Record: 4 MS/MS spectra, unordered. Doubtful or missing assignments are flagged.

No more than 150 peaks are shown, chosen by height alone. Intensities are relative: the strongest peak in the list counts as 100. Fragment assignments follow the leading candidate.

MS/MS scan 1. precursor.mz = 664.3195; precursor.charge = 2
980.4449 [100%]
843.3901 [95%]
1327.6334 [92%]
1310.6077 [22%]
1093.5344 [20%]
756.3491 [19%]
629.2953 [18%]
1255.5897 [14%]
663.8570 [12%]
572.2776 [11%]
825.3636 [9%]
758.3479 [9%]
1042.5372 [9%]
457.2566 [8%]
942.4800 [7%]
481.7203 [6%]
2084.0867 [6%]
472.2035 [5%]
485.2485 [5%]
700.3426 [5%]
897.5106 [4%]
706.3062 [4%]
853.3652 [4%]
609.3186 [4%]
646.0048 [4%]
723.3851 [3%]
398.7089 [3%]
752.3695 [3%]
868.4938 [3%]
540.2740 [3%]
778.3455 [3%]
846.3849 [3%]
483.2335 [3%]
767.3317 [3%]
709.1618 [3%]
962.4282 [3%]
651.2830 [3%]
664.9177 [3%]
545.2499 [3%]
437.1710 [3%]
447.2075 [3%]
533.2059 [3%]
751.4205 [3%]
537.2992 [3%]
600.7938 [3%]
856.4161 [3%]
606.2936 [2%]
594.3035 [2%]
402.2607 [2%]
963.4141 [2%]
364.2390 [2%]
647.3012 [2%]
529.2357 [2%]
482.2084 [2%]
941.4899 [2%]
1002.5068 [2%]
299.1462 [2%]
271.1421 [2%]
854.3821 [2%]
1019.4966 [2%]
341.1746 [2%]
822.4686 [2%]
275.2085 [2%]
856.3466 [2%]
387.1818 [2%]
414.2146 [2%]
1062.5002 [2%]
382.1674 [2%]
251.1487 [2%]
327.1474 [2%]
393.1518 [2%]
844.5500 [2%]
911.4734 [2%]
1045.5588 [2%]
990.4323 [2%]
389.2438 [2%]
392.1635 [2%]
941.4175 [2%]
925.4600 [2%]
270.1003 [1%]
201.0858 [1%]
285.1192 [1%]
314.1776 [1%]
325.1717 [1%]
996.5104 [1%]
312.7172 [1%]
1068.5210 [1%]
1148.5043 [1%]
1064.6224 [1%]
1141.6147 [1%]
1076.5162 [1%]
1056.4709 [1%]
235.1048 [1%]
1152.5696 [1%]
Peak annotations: 472.2035 is y3 +C(cam)HR; 756.3491 is y6 +QGV; 843.3901 is y7 +S; 980.4449 is y8 +H; 1093.5344 is y9 +I; 235.1048 is b2 +AY; 485.2485 is b4 +IH; 572.2776 is b5 +S; 700.3426 is b6 +Q; 856.4161 is b8 +GV; 825.3636 is y7-H2O; 962.4282 is y8-H2O; 963.4141 is y8-NH3; 481.7203 is y8-H2O++; 482.2084 is y8-NH3++; 1076.5162 is y9-NH3; 457.2566 is a4; 1327.6334 is p; 251.1487 is int(IH); 414.2146 is int(YIH)
Peptide: AYIHSQGVC(cam)HR (confidence 99%)
Protein match: Glycogen synthase kinase-3 alpha (Gsk3a, Q2NL51)

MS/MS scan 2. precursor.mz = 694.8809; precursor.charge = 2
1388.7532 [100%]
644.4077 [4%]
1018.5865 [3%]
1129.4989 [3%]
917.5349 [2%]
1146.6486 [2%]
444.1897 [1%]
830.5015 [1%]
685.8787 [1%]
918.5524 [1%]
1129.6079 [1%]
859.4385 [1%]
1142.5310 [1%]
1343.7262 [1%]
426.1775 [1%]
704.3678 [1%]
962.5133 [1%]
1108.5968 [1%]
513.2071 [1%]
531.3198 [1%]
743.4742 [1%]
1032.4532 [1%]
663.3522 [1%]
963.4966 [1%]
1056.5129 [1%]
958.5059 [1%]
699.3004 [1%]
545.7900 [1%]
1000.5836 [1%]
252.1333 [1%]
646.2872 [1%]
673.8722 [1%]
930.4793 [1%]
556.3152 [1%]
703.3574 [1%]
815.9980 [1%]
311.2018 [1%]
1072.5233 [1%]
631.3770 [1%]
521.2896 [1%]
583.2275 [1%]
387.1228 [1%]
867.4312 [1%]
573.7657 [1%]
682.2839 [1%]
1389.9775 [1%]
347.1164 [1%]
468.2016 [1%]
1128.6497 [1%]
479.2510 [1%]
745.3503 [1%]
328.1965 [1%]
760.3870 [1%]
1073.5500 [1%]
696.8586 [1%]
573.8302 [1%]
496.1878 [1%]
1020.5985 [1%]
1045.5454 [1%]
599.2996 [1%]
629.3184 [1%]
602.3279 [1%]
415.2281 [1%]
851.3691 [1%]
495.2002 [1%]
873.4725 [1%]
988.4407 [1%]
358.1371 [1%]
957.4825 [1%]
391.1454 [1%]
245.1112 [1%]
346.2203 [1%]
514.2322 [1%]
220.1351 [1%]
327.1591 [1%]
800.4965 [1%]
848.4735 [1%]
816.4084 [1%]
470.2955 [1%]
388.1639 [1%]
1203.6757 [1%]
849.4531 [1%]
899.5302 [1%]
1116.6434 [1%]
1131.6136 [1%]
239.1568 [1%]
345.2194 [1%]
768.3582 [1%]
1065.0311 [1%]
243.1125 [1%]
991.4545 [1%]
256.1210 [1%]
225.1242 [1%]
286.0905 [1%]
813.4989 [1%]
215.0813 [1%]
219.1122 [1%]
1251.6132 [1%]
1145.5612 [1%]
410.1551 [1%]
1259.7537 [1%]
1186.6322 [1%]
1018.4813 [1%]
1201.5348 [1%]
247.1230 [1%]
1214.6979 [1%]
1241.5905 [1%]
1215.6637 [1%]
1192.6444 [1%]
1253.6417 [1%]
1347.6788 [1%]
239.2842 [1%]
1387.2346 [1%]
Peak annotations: -
Peptide: unidentified

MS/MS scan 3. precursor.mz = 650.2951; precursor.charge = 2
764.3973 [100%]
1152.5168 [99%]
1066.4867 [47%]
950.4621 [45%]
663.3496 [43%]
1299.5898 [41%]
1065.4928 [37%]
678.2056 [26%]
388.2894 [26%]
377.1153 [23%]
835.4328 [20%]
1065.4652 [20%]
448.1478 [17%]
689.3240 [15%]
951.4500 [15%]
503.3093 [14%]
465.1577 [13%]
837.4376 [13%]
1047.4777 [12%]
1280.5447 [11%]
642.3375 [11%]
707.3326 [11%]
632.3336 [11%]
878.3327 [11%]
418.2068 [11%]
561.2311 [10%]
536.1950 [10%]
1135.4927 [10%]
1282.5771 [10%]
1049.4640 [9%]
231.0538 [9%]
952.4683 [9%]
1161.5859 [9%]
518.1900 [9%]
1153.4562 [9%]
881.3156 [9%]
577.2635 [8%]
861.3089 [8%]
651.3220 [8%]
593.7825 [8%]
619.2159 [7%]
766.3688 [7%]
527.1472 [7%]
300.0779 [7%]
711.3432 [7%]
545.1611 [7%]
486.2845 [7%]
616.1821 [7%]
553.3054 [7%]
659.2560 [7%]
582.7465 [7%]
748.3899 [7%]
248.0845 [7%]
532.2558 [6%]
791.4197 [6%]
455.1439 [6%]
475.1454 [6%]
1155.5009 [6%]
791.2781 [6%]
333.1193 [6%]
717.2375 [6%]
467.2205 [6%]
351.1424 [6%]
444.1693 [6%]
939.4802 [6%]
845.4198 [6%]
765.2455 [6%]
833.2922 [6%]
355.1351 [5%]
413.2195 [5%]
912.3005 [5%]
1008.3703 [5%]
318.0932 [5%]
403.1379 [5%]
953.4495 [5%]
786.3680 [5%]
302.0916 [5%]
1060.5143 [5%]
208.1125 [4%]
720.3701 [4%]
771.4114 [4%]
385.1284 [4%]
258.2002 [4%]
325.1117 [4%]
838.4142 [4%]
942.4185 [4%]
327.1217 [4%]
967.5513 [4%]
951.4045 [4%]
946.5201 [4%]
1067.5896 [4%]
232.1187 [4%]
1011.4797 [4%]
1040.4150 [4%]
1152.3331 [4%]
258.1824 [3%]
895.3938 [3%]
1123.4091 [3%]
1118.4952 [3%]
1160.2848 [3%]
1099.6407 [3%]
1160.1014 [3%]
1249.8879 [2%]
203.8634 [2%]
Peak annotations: 388.2894 is y3 +IKK; 503.3093 is y4 +D; 663.3496 is y5 +C(cam); 764.3973 is y6 +T; 835.4328 is y7 +A; 950.4621 is y8 +D; 1065.4928 is y9 +N(deam); 1152.5168 is y10 +S; 465.1577 is b4; 536.1950 is b5 +A; 912.3005 is b8 +TC(cam)D; 258.1824 is y2-NH3; 486.2845 is y4-NH3; 467.2205 is y8-NH3++; 1047.4777 is y9-H2O; 518.1900 is b5-H2O; 1008.3703 is b9-NH3; 1135.4927 is b10-H2O; 1299.5898 is p; 318.0932 is int(SN(deam)D); 333.1193 is int(ATC(cam)); 448.1478 is int(DATC(cam)); 1066.4867 is y9 13C
Peptide: FSN(deam)DATC(cam)DIKK (confidence 98%)
Protein match: Pyruvate dehydrogenase E1 component subunit alpha, testis-specific form, mitochondrial (Pdha2, P35487)

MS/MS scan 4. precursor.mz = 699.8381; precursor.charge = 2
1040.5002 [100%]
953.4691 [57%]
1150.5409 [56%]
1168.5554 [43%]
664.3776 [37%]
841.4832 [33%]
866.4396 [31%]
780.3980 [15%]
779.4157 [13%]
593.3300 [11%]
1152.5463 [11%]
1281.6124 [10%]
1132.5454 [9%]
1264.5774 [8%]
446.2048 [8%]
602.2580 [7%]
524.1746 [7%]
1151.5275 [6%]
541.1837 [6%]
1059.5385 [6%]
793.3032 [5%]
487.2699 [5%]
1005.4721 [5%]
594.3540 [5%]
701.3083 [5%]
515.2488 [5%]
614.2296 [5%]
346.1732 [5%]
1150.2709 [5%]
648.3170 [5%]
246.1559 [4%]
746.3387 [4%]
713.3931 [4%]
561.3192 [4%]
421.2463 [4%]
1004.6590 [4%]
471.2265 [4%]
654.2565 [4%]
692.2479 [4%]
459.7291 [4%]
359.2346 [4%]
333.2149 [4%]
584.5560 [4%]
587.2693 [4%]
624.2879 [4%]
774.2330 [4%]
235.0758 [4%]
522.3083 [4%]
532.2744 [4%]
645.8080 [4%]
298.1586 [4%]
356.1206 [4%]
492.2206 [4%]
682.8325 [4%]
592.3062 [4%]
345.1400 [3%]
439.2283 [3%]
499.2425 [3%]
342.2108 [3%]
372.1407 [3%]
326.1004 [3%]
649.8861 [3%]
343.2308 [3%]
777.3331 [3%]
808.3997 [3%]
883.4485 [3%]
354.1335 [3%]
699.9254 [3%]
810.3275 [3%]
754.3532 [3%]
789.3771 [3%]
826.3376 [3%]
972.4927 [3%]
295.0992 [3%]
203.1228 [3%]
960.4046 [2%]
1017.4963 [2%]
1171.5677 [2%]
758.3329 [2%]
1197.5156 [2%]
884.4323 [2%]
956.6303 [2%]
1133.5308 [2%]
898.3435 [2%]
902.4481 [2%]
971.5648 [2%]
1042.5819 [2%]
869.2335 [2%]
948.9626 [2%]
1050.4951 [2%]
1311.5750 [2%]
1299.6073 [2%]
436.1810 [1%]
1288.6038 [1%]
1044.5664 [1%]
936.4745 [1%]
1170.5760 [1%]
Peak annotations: 246.1559 is y2 +AR; 359.2346 is y3 +L; 522.3083 is y4 +Y; 593.3300 is y5 +A; 664.3776 is y6 +A; 779.4157 is y7 +D; 866.4396 is y8 +S; 953.4691 is y9 +S; 1040.5002 is y10 +S; 1168.5554 is y11 +Q; 1299.6073 is y12 +M; 446.2048 is b4; 342.2108 is y3-NH3; 1150.5409 is y11-H2O; 1151.5275 is y11-NH3; 1281.6124 is y12-H2O; 602.2580 is b6-H2O; 203.1228 is a2; 345.1400 is int(SDAA)
Peptide: VMQSSSDAAYLAR (confidence 99%)
Protein match: 3-ketoacyl-CoA thiolase, mitochondrial (Acaa2, Q8BWT1)

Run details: The sample material stems from Mus musculus. Cleaved with trypsin. For these measurements the instrument was timsTOF Pro. Processing: isotope clusters collapsed and converted to charge 1; other peaks left as measured.